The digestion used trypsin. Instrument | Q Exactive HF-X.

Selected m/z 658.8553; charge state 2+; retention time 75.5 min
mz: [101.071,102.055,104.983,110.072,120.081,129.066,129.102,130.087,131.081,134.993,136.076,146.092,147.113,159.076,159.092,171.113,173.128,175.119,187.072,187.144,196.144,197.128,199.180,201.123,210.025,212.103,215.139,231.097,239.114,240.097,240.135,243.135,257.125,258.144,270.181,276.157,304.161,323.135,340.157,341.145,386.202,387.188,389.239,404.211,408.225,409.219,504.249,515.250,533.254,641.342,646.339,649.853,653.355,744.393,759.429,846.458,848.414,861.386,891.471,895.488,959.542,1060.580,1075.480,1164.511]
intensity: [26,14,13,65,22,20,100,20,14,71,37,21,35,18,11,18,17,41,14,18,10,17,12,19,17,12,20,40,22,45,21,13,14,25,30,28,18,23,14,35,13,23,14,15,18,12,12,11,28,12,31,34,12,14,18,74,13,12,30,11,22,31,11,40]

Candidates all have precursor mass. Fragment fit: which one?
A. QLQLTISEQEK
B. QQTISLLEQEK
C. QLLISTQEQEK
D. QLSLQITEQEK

B.

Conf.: 0.99
Interpreted peaks:
m/z 101.07: a1
m/z 102.06: imm E
m/z 129.10: y1-18
m/z 130.09: y1-17
m/z 147.11: y1
m/z 239.11: b2-18
m/z 240.10: b2-17
m/z 257.13: b2
m/z 258.14: y2-18
m/z 276.16: y2
m/z 340.16: b3-18
m/z 341.15: b3-17
m/z 386.20: y3-18
m/z 387.19: y3-17
m/z 404.21: y3
m/z 515.25: y4-18
m/z 533.25: y4
m/z 646.34: y5
m/z 649.85: p-18(2+)
m/z 653.36: b6-18
m/z 759.43: y6
m/z 846.46: y7
m/z 895.49: b8-18
m/z 959.54: y8
m/z 1060.58: y9